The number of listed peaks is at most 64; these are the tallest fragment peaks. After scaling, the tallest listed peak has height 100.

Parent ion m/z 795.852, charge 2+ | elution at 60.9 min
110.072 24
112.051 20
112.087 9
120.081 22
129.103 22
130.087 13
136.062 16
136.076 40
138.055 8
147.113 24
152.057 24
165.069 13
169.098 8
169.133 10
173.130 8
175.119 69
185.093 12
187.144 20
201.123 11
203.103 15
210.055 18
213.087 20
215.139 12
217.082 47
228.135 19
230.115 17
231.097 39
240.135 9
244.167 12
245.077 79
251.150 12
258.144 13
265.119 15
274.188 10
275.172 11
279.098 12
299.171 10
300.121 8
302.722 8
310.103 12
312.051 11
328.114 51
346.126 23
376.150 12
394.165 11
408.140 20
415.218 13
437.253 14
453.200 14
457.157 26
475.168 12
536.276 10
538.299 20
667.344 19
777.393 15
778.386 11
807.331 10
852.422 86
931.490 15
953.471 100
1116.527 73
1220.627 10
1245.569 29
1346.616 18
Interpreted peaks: 112.087 = R-NH3 immonium, 136.076 = Y immonium, 175.119 = y1, 203.103 = internal ET-CO, 213.087 = internal ET-H2O, 217.082 = a2, 231.097 = internal ET, 245.077 = b2, 265.119 = internal YT, 274.188 = y2, 328.114 = b3-H2O, 346.126 = b3, 437.253 = y3, 457.157 = b4-H2O, 475.168 = b4, 538.299 = y4, 667.344 = y5, 777.393 = y6-H2O, 852.422 = y7, 953.471 = y8, 1116.527 = y9, 1245.569 = y10, 1346.616 = y11
Best match: DETEYTGQETYVR (99%)
Modifications: none
Molecular formula: C67H99N17O28
Share of listed intensity explained: 59%
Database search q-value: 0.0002

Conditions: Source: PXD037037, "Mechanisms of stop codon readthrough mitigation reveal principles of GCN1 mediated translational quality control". The study's record names Caenorhabditis elegans and Homo sapiens. The proteins were cleaved with trypsin. Instrument used: Q Exactive HF. Fragmentation used: HCD.